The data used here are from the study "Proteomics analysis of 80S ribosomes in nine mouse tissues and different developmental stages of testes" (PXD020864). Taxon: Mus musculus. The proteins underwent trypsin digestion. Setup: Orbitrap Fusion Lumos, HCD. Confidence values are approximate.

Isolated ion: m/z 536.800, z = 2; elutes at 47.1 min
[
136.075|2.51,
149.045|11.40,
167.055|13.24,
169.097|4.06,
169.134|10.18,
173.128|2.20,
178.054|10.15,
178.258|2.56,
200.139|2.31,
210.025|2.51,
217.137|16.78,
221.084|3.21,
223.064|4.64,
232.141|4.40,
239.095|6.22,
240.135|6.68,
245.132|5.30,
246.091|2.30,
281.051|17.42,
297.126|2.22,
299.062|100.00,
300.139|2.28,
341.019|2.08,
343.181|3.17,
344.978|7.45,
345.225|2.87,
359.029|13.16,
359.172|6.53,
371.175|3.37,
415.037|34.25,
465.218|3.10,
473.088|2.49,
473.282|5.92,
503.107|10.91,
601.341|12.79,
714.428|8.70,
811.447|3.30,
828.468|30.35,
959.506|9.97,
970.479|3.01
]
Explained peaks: 828.47 [y7], 217.14 [a2], 601.34 [y5], 959.51 [y8], 714.43 [y6], 359.17 [b3], 473.28 [y4], 245.13 [b2], 232.14 [y2], 811.45 [y7-NH3], 345.23 [y3]
Assignment: IMNLQQIGR
Probability correct: 99%
Alternatives: none
Mods: none; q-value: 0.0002; Protein match: Piwi-like protein 1 (Piwil1, Q9JMB7); Observed mass: 1071.585 Da